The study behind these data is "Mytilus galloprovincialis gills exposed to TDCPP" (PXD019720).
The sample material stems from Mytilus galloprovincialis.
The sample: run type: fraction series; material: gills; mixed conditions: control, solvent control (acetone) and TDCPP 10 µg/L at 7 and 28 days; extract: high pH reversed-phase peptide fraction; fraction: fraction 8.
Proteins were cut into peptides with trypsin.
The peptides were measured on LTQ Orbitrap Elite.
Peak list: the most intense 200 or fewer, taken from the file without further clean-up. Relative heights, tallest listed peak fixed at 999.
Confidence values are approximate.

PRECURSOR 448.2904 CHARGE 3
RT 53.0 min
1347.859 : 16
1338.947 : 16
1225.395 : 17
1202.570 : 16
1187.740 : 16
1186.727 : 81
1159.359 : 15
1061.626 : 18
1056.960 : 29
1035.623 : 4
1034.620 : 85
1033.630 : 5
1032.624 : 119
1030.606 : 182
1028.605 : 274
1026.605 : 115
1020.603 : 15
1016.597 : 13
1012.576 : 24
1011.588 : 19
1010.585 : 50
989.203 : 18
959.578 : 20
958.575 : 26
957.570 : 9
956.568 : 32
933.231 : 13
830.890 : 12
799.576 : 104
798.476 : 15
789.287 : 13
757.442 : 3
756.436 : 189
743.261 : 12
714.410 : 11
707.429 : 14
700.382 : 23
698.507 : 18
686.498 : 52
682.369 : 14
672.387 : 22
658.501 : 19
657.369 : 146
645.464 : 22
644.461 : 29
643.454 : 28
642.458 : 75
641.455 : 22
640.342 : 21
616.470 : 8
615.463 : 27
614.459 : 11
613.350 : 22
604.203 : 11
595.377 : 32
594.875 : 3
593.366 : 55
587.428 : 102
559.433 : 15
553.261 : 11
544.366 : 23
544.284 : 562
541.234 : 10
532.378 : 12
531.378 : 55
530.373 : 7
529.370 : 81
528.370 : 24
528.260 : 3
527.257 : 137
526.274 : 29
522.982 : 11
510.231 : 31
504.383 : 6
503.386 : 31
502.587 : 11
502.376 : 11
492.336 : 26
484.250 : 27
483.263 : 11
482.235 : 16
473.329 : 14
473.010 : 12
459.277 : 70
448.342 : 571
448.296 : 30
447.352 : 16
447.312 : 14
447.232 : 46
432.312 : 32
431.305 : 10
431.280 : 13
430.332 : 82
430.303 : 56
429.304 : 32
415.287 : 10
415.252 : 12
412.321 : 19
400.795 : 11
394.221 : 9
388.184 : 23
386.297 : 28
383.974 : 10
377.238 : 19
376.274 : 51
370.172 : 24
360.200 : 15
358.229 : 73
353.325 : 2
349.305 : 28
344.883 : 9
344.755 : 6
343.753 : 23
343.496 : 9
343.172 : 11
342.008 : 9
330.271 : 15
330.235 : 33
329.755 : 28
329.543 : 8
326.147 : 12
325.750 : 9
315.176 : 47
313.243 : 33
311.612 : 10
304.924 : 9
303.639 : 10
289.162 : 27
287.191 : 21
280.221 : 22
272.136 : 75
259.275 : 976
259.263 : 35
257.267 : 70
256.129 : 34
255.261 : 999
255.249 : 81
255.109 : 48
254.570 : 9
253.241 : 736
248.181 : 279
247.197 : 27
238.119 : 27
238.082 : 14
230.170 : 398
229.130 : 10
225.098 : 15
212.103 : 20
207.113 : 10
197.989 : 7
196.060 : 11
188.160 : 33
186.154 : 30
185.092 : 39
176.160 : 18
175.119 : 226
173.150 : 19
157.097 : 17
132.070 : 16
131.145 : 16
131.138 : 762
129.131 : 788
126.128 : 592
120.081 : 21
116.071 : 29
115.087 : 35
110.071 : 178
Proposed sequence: [TMT6plex]-K[TMT6plex]VIPSANR
Probability correct: 0.99
Formula: C54[13C]8H109N15[15N]2O15; Precursor error: -0.3 ppm; Intensity explained: 37%; Bonds covered: 6 of 7; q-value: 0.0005; Protein's organism: Mytilus galloprovincialis; Neutral mass: 1341.849 Da
Peak annotations:
ion	m/z
y1	175.12
y2	289.16
y3	360.20
y5	544.28
y6	657.37
y7	756.44
b1	587.43
b2	686.50
b2(2+)	343.75
b3	799.58
b5(2+)	492.34
y2-NH3	272.14
y3-NH3	343.17
y5-H2O	526.27
y5-NH3	527.26
y6-NH3	640.34
a1	559.43
a2	658.50
PSA-H2O internal	238.12
PSA internal	256.13
PSAN internal	370.17
cleaved tag	230.17
reporter	126.13
reporter	129.13
reporter	131.14
reporter	131.15
y5-NH3 iso1	528.26
y7 iso1	757.44